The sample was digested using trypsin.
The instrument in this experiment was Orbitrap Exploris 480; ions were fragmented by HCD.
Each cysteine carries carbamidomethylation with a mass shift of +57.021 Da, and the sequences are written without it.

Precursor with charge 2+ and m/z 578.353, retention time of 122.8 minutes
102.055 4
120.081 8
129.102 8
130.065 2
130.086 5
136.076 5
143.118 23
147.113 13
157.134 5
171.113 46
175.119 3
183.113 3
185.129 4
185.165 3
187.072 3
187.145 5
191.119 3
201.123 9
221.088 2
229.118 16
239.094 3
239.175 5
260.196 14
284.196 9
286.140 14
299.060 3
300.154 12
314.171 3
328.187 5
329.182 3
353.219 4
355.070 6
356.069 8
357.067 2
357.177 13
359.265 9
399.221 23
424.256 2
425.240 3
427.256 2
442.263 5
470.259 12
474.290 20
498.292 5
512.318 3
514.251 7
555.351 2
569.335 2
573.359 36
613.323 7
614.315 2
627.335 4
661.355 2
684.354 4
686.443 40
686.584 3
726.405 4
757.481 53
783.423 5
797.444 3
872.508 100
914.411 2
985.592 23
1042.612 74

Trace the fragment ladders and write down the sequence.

The neutral mass is 1154.691 Da for the 2+ precursor at m/z 578.353.

Take water plus a proton (19.018) as the start and read the y series from the C-terminus:
y1 147.113: +128.095 = K
y2 260.196: +113.083 = L/I
y3 359.265: +99.069 = V
y4 474.290: +115.025 = D
y5 573.359: +99.069 = V
y6 686.443: +113.084 = L/I
y7 757.481: +71.038 = A
y8 872.508: +115.027 = D
y9 985.592: +113.084 = L/I
y10 1042.612: +57.020 = G
From the final y ion to the full peptide (MH+): 113.09 = L/I

b series, read from the N-terminus, beginning at a proton (1.007):
b2 171.113: +170.106 = maybe A + V, or G + L/I; order not shown
b3 284.196: +113.083 = L/I
b4 399.221: +115.025 = D
b5 470.259: +71.038 = A
b(n) 797.444: +327.185 = a stretch that the mass alone does not identify
From the final b ion to the whole peptide (MH+ minus water): 340.24 = a stretch that the mass alone does not identify

Assigned peptide LGLDALVDVLK, theoretical mass 1154.691 Da. The ladders do not distinguish L from I.

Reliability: near certain, 99%
Peak identities:
y8: 872.51
y10: 1042.61
y7: 757.48
b2: 171.11
y6: 686.44
y5: 573.36
a2: 143.12
y9: 985.59
b4: 399.22
y4: 474.29
internal LD: 229.12
y2: 260.20
internal GLD: 286.14
y1: 147.11
internal GLDA: 357.18
internal LDA: 300.15
b5: 470.26
b3: 284.20
y3: 359.27
internal LD-CO: 201.12
y1-H2O: 129.10
y1-NH3: 130.09
internal AL-CO: 157.13
a5: 442.26
internal LVD: 328.19
internal AL: 185.13
internal DA: 187.07
internal VDV: 314.17
b8: 797.44
y5-H2O: 555.35
internal LVDV: 427.26